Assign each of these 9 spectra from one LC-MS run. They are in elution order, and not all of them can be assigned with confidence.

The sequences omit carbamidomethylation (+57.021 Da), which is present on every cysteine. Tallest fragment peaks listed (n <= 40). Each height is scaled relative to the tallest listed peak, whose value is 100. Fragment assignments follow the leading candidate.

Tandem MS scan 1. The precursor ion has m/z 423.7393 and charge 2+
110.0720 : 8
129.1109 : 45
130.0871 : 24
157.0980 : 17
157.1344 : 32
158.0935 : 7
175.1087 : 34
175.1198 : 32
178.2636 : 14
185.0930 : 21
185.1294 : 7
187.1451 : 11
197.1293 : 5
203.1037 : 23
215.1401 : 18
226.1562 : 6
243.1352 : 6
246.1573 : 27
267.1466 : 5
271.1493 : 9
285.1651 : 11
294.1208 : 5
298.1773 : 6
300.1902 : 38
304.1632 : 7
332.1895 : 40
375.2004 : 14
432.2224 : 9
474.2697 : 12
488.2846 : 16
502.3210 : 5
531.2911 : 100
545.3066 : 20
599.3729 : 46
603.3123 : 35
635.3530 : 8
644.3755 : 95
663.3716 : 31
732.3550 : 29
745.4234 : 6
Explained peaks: 531.29 -> y5, 644.38 -> y6, 175.11 -> a2, 175.12 -> y1, 246.16 -> y2, 203.10 -> b2, 185.09 -> b2-H2O, 215.14 -> internal TL, 157.10 -> internal GV, 375.20 -> y3, 474.27 -> y4, 187.15 -> internal TL-CO, 158.09 -> y1-NH3, 745.42 -> y7, 298.18 -> b3-H2O, 197.13 -> internal TL-H2O
Leading candidate: TTLGVEAR, 0.99

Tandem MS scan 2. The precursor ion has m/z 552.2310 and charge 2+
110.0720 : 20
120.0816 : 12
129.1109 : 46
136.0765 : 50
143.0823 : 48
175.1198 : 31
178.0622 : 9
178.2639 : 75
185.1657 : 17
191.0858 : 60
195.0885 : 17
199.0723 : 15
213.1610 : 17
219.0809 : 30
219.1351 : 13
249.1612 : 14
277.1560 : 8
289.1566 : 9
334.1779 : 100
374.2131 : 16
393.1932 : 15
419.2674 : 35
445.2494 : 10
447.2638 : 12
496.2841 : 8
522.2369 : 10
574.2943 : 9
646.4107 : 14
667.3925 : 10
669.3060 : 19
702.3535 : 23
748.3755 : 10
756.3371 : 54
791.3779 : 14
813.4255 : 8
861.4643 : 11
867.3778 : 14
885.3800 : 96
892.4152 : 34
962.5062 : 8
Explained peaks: 885.38 -> y7, 191.09 -> a2, 756.34 -> y6, 175.12 -> y1, 219.08 -> b2, 669.31 -> y5, 393.19 -> y3, 867.38 -> y7-H2O, 120.08 -> imm F, 522.24 -> y4
Leading candidate: SMESFESMR, 0.98

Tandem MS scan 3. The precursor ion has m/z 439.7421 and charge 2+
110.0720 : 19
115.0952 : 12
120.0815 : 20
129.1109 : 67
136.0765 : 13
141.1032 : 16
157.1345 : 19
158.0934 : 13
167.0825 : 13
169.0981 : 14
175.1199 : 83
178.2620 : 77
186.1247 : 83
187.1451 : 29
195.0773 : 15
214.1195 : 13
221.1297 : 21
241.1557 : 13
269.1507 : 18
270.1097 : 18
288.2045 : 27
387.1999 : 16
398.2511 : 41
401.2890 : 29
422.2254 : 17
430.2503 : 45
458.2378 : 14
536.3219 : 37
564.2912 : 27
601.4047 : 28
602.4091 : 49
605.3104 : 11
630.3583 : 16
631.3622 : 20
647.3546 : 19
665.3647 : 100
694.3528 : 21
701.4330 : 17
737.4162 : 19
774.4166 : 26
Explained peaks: 665.36 -> y5, 186.12 -> a2, 175.12 -> y1, 536.32 -> y4, 288.20 -> y2, 120.08 -> imm F, 647.35 -> y5-H2O, 214.12 -> b2, 158.09 -> y1-NH3
Leading candidate: NVETFLR, 0.65; or anything else, 0.35

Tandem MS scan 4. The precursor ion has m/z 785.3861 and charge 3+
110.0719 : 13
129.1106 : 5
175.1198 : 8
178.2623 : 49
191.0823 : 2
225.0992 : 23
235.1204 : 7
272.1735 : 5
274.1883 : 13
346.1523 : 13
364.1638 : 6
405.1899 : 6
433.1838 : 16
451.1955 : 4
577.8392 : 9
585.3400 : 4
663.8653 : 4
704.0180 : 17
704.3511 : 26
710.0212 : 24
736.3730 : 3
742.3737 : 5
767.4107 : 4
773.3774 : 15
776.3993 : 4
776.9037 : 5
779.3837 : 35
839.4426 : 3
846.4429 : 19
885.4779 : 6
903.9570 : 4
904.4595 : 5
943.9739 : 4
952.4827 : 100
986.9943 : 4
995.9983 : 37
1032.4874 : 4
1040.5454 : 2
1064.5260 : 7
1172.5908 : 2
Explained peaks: 952.48 -> y17++, 996.00 -> y18++, 779.38 -> prec-H2O+++, 710.02 -> y19+++, 225.10 -> internal HS, 846.44 -> y15++, 433.18 -> b4-H2O, 274.19 -> y2, 346.15 -> b3-H2O, 110.07 -> imm H, 577.84 -> y10++, 175.12 -> y1, 1064.53 -> y19++, 235.12 -> internal PH, 885.48 -> y8, 364.16 -> b3, 904.46 -> y16++ isotope, 742.37 -> y20+++, 903.96 -> y16++, 986.99 -> y18-H2O++, 943.97 -> y17-NH3++, 451.20 -> b4, 767.41 -> y13++
Leading candidate: EPHSPDGTSYELRPLNASEVR, 0.99

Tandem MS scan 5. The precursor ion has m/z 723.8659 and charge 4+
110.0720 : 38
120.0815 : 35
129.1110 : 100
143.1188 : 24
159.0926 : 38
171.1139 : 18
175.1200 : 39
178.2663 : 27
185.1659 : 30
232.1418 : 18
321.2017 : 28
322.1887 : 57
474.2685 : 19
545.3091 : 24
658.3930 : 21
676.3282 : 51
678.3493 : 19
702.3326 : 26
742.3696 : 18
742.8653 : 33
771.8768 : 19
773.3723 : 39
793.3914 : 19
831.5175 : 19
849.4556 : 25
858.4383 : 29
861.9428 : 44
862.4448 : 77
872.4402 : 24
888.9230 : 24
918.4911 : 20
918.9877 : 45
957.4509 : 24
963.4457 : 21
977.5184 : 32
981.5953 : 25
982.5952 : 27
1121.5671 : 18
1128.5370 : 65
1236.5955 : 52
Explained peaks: nothing assigned
Leading candidate: unknown

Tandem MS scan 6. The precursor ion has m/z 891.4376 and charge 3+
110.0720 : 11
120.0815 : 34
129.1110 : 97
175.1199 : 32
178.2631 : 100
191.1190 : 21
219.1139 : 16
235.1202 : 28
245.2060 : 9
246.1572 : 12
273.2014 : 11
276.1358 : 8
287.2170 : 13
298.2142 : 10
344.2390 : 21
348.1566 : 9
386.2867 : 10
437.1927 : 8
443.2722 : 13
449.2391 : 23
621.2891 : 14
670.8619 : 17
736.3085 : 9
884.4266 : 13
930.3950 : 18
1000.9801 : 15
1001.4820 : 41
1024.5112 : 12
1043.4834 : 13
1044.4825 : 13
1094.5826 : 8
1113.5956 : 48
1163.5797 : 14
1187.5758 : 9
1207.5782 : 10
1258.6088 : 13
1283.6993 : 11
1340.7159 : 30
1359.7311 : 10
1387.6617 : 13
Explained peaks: 1113.60 -> y10, 120.08 -> imm F, 175.12 -> y1, 191.12 -> a2, 219.11 -> b2, 110.07 -> imm H, 1359.73 -> y12, 348.16 -> b3
Leading candidate: FAEMNGARSDPHFVPEAAELTINR, 0.60; or anything else, 0.40

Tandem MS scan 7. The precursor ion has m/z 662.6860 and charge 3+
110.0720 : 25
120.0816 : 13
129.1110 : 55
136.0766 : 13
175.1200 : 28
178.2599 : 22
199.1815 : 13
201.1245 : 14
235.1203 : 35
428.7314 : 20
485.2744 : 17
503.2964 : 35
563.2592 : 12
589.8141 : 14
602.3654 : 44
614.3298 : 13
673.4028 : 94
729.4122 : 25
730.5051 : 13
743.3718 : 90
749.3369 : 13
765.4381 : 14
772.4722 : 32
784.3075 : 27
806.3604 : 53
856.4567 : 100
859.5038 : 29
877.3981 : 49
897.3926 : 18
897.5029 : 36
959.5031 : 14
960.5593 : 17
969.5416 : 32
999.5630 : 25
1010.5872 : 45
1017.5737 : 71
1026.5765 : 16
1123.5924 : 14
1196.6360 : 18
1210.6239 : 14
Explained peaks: 806.36 -> y7, 877.40 -> y8, 1010.59 -> b9, 897.50 -> b8, 175.12 -> y1, 110.07 -> imm H, 729.41 -> b6, 199.18 -> a2, 749.34 -> y6, 120.08 -> imm F
Leading candidate: LLFAHFPALVAGNTNNMR, 0.90
Probably mixed in: RTGDALELIGTSVAVSQLR, charge 3, m/z 662.71; its peaks: 503.30 -> y4, 602.37 -> y5, 614.33 -> b6, 673.40 -> y6, 743.37 -> b7, 772.47 -> y7, 856.46 -> b8, 859.50 -> y8, 969.54 -> b9, 1017.57 -> y10

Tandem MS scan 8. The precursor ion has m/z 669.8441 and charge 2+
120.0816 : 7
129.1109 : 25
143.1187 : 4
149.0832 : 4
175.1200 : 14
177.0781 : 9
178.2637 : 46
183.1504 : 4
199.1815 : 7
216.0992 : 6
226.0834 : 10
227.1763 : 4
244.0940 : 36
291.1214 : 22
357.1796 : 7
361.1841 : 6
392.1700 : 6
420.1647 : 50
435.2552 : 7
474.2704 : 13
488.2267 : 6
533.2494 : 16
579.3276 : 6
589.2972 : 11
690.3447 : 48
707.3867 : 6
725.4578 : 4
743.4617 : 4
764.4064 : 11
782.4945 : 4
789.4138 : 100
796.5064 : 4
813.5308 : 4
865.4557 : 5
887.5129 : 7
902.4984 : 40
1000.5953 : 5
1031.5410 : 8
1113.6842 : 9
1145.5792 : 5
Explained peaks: 175.12 -> y1, 764.41 -> y8, 707.39 -> y7, 579.33 -> y5, 865.46 -> y9
Leading candidate: LMTGATGGAGYALR, 0.70; or anything else, 0.30

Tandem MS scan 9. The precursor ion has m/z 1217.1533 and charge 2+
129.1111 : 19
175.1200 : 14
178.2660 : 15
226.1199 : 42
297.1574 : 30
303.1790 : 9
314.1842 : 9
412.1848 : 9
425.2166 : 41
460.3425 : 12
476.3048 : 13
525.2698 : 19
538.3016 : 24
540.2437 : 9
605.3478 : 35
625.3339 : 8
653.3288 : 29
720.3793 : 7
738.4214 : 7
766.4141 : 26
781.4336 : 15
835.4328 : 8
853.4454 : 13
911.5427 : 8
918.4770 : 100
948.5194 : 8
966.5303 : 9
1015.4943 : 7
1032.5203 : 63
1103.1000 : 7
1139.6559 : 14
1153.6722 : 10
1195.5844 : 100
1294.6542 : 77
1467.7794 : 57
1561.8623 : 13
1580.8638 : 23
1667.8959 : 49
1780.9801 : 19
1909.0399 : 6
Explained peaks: nothing assigned
Leading candidate: not identified

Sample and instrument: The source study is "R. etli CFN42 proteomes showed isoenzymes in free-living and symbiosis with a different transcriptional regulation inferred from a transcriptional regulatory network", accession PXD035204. The sample comes from Rhizobium etli CFN 42. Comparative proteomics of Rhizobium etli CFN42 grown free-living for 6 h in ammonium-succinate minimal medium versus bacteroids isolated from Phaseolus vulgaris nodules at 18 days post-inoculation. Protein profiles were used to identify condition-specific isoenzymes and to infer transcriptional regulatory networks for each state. Sample conditions: strain: CFN42; material: bacteroids from root nodules; setting: symbiosis with Phaseolus vulgaris; time: 18 days post-inoculation. Proteolytic enzyme: trypsin. Acquisition: HCD on LTQ.